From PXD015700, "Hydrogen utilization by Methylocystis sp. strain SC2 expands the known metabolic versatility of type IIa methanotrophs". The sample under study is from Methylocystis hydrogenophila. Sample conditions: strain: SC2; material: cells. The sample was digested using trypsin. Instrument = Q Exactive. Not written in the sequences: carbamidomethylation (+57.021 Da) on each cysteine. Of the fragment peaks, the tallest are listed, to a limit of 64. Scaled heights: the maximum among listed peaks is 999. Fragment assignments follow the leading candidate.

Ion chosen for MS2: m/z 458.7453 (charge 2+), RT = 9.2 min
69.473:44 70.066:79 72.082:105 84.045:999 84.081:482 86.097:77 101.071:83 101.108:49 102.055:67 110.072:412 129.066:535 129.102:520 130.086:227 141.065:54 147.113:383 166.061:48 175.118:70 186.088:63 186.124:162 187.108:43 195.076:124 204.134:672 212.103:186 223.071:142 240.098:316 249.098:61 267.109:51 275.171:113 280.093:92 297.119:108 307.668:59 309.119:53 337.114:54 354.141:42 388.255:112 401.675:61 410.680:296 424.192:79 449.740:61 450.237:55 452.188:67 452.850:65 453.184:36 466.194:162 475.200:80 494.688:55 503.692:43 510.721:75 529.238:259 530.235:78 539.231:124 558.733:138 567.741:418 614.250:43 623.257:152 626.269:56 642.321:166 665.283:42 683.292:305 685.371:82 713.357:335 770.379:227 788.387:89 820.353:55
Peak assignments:
* 147.113 = y1 +K
* 204.134 = y2 +G
* 275.171 = y3 +A
* 388.255 = y4 +L
* 129.066 = b2 +AG
* 529.238 = b5 +RED
* 642.321 = b6 +L
* 713.357 = b7 +A
* 770.379 = b8 +G
* 129.102 = y1-H2O
* 130.086 = y1-NH3
* 186.124 = y2-H2O
* 187.108 = y2-NH3
* 101.071 = a2
* 449.740 = prec-H2O++
* 450.237 = prec-NH3++
* 84.045 = E-H2O immonium
* 84.081 = K-NH3 immonium
* 86.097 = L/I immonium
* 101.108 = K immonium
* 102.055 = E immonium
Interpretation: AGREDLAGK - 99%
PTMs: none; Chemical formula: C37H65N13O14; Precursor mass error: -1.5 ppm; Matched intensity: 54%; Bonds covered: 5 of 8; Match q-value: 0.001; Observed mass: 915.476 Da; Stretches of unproven order: A1-G2, R3-D5